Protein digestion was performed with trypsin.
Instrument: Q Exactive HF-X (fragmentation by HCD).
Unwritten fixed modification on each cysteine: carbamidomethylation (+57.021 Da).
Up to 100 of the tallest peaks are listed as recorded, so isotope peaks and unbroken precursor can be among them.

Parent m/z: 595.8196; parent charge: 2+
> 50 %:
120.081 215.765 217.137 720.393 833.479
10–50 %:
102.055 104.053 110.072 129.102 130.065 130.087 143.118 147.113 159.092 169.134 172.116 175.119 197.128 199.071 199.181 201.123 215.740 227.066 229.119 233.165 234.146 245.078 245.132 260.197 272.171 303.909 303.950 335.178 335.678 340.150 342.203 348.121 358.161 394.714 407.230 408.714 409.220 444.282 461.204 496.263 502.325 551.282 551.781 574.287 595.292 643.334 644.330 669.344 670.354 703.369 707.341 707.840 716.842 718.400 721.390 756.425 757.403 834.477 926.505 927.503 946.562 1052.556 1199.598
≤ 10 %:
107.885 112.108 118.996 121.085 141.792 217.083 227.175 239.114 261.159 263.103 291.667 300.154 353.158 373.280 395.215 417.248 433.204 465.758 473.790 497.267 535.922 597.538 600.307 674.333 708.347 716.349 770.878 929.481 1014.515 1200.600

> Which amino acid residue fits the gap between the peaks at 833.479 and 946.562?
The gap amounts to 113.083; the matching residue is leucine or isoleucine (L/I) at residue mass 113.084.

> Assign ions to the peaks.
147.113: y1 +K | 260.197: y2 +L | 373.280: y3 +I | 502.325: y4 +E | 720.393: y5 +W[+31.9898] | 833.479: y6 +I | 946.562: y7 +L | 245.078: b2 +ED | 358.161: b3 +L | 129.102: y1-H2O | 130.087: y1-NH3 | 703.369: y5-NH3 | 227.066: b2-H2O | 340.150: b3-H2O | 102.055: a1 | 217.083: a2 | 342.203: internal DLI | 461.204: internal IW[+31.9898]E | 574.287: internal LIW[+31.9898]E | 159.092: immonium W | 721.390: y5 isotope | 834.477: y6 isotope

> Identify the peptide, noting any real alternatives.
EDLIW[+31.9898]EILK [90%]

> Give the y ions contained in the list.
y1, y2, y3, y4, y5, y6 and y7.

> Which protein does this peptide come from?
Serotransferrin (Tf, Q921I1), residues 279 to 287.